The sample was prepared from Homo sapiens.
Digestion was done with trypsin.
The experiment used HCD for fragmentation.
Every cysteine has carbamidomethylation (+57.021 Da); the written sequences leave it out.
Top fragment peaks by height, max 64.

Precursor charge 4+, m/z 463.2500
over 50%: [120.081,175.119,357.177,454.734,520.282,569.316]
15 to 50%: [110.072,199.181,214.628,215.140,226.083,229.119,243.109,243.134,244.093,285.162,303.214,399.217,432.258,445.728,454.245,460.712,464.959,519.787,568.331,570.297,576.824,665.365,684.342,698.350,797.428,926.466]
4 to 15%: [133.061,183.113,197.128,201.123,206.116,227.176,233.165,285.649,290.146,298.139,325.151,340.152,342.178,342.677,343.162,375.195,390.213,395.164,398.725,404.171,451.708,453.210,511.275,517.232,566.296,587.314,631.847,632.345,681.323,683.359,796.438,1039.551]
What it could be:
- IDQVNQLLELDHQ[Deamidated]KR | 99%
Mods: deamidation on Q13 | Theoretical neutral mass: 1848.9694 Da | Matched intensity: 66% | Backbone bonds with an ion: 11 of 14 | Taxon: Homo sapiens | Neutral mass: 1848.971 Da | Order not fixed by the main ion series: I1-D2, V4-Q6
Assignments: 110.072 (imm(H)); 175.119 (y1); 199.181 (int(LL-CO)); 201.123 (a2); 215.140 (int(LE-CO)); 227.176 (int(LL)); 229.119 (b2); 243.109 (int(NQ)); 243.134 (int(LE)); 244.093 (int(DQ)); 285.162 (y4 2+); 303.214 (y2); 340.152 (b3-NH3); 342.178 (int(QVN)); 342.677 (y5 2+); 343.162 (int(DQV)); 357.177 (b3); 390.213 (y6-H2O 2+); 399.217 (y6 2+); 432.258 (y3); 454.734 (y7-H2O 2+); 511.275 (y8-H2O 2+); 520.282 (y8 2+); 569.316 (y4); 576.824 (y9 2+); 631.847 (y10-H2O 2+); 632.345 (y10-NH3 2+); 681.323 (b6-NH3); 684.342 (y5); 698.350 (b6); 797.428 (y6); 926.466 (y7); 1039.551 (y8)